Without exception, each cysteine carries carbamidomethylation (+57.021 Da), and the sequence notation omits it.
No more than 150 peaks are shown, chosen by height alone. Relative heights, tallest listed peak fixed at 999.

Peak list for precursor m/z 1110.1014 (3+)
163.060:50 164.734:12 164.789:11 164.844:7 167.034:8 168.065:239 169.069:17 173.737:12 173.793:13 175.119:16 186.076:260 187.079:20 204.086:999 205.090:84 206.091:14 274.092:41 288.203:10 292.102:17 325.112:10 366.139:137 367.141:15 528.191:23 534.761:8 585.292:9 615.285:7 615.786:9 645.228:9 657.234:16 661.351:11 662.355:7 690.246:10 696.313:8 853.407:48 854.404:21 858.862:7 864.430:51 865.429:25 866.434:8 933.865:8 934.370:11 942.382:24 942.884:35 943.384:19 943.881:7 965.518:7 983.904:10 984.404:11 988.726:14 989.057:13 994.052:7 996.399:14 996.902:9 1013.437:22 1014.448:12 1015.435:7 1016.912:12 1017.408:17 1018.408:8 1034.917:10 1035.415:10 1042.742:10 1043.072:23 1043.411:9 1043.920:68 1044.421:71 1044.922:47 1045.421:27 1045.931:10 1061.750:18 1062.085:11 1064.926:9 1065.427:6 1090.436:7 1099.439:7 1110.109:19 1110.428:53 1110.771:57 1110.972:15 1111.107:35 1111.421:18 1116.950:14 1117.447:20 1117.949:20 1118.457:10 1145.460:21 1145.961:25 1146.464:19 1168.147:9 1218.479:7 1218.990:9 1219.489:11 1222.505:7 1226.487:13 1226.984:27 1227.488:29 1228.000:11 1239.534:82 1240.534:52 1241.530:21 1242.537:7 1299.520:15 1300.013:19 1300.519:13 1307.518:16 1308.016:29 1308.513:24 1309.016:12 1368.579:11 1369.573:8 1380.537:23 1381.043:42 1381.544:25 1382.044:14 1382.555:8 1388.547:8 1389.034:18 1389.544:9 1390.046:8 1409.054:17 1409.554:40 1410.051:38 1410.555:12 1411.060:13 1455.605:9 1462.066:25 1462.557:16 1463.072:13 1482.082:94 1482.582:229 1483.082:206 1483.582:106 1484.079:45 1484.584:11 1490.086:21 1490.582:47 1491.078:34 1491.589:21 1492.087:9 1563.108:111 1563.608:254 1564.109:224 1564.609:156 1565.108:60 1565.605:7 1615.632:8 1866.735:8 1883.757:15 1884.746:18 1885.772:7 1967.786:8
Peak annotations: 168.065 = ox HexNAc-2H2O | 169.069 = ox HexNAc-2H2O isotope | 175.119 = y1 | 186.076 = ox HexNAc-H2O | 187.079 = ox HexNAc-H2O isotope | 204.086 = ox HexNAc | 205.090 = ox HexNAc isotope | 206.091 = ox HexNAc 2nd isotope | 288.203 = y2 | 366.139 = ox HexHexNAc | 367.141 = ox HexHexNAc isotope | 528.191 = ox Hex2HexNAc | 853.407 = y7 | 854.404 = y7 isotope | 942.382 = Y0 2+ | 942.884 = Y0 2+ isotope | 943.384 = Y0 2+ 2nd isotope | 943.881 = Y0 2+ 3rd isotope | 1013.437 = y8 | 1014.448 = y8 isotope | 1043.920 = Y1 2+ | 1044.421 = Y1 2+ isotope | 1044.922 = Y1 2+ 2nd isotope | 1045.421 = Y1 2+ 3rd isotope | 1116.950 = Y1+Fuc 2+ | 1117.447 = Y1+Fuc 2+ isotope | 1117.949 = Y1+Fuc 2+ 2nd isotope | 1118.457 = Y1+Fuc 2+ 3rd isotope | 1145.460 = Y2 2+ | 1145.961 = Y2 2+ isotope | 1146.464 = Y2 2+ 2nd isotope | 1226.487 = Y3 2+ | 1226.984 = Y3 2+ isotope | 1227.488 = Y3 2+ 2nd isotope | 1228.000 = Y3 2+ 3rd isotope | 1239.534 = y10 | 1240.534 = y10 isotope | 1241.530 = y10 2nd isotope | 1242.537 = y10 3rd isotope | 1307.518 = Y4 2+ | 1308.016 = Y4 2+ isotope | 1308.513 = Y4 2+ 2nd isotope | 1309.016 = Y4 2+ 3rd isotope | 1368.579 = y11 | 1369.573 = y11 isotope | 1883.757 = Y0 | 1884.746 = Y0 isotope
Leading candidate: GPNCSEPECPGNCHLR carrying about 1445 Da of N-glycan of unsettled composition
Reliability: 0.90
Neutral mass: 3327.282 Da

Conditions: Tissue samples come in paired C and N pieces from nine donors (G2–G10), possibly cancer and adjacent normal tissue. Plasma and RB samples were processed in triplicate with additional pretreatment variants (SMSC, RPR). Digestion of the proteins employed trypsin. Fragmented by HCD.